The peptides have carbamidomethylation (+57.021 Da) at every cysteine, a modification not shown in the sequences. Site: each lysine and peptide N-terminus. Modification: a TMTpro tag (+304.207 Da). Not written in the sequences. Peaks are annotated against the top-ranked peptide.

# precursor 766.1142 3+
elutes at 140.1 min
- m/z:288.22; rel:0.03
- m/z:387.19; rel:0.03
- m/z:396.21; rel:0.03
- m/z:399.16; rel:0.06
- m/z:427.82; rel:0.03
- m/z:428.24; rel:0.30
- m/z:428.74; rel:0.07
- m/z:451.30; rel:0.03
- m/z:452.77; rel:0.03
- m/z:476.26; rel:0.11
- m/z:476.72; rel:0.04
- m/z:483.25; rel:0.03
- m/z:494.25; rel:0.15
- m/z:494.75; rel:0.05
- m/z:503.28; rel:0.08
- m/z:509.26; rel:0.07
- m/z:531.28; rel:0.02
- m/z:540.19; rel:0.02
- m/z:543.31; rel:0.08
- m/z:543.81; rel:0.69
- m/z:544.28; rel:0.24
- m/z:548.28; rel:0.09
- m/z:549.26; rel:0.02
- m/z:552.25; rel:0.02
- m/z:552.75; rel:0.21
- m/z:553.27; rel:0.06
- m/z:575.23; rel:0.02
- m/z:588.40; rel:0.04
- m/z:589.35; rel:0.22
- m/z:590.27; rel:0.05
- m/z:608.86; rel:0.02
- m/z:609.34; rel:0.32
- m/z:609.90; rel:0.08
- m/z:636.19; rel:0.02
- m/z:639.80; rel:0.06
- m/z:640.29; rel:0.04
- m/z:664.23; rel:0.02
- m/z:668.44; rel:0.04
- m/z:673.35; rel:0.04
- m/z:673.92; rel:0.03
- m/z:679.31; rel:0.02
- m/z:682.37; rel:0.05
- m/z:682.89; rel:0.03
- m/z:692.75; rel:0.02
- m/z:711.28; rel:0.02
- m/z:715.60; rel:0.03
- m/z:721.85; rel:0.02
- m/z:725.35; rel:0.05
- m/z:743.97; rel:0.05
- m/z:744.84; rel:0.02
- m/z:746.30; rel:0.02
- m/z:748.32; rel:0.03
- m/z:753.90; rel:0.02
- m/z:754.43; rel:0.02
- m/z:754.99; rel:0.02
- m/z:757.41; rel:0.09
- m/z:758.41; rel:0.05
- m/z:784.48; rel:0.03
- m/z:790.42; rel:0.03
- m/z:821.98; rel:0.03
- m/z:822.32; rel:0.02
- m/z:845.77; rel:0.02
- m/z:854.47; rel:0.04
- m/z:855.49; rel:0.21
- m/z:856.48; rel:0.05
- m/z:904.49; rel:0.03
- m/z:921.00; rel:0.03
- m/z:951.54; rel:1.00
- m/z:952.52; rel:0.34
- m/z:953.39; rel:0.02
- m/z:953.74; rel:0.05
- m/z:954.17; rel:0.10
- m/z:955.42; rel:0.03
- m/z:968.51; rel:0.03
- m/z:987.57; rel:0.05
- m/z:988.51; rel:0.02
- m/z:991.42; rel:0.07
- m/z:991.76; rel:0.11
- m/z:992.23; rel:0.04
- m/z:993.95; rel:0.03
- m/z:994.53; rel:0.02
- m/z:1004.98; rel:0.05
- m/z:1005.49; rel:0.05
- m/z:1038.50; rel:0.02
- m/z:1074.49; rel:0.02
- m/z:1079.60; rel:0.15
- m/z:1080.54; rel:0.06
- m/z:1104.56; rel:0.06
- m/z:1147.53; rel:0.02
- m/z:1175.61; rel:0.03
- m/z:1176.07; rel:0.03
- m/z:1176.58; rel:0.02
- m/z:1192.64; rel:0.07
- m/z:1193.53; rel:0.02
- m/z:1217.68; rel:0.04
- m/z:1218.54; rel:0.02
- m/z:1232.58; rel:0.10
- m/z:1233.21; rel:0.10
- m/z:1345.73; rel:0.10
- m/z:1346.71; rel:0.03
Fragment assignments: y2 (288.22), y3 (387.19), y6 (668.44), y7 (725.35), y8^2 (428.24), y9 (951.54), y9^2 (476.26), y10 (1079.60), y11 (1192.64), b3 (589.35), b5 (757.41), b6 (904.49), b7 (1005.49), b7^2 (503.28), b8 (1104.56), b8^2 (552.75), b9 (1217.68), b9^2 (609.34), b10 (1345.73), b7-H2O (987.57), b3 13C (590.27), b5 13C (758.41), y9 13C (952.52), y10 13C (1080.54), y11 13C (1193.53), b9 13C (1218.54), b10 13C (1346.71)
Peptide candidates:
- QGVPAFTVLQPEGPLAVLR, very high, 99%
Modifications: only the fixed ones; Theoretical neutral mass: 2295.3275 Da; Precursor mass error: -2.9 ppm; Bond coverage: 12 of 18; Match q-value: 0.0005; Protein match: Folylpolyglutamate synthase, mitochondrial (FPGS, Q05932); Taxon: Homo sapiens; Neutral mass: 2295.321 Da; Residues the ladder does not order: Q1-V3, P4-A5, P14-A16, L18-R19

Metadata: This one is from Homo sapiens. Chemical proteomic (activity-based protein profiling) study of bicyclopyrrolidine acrylamide stereoprobes to find proteins they engage stereoselectively in human cancer cells, leading to a TRMT112 ligand that acts only in the METTL5 complex. These runs are fractions of one TMT multiplex from protein-directed ABPP in Ramos cells pretreated with non-alkyne competitors or DMSO and then with stereomatched alkyne probes. Ramos cells treated with competitors (50 µM, 3 h) then alkyne probes (10 µM, 1 h); lysate click-conjugated to biotin-azide, streptavidin-enriched, on-bead trypsin digest, TMT labelled, fractionated; C18 nanoLC, Orbitrap MS3-based TMT quantification. Sample conditions: strain: Ramos; material: cells; extract: streptavidin enrichment of probe-labelled proteins (protein-directed ABPP); method: TMT multiplex, MS3, Orbitrap; multiplexed conditions: DMSO or competitors FWG-1A, FWG-1B, FWG-2A, FWG-2B (50 µM, 3 h) followed by alkyne probes FWG-3A, FWG-3B, FWG-4A, FWG-4B (10 µM, 1 h); fraction: 10. Protease used: trypsin. Which fragmentation method? CID. Fragment masses are of low resolution, good to about 0.5 m/z.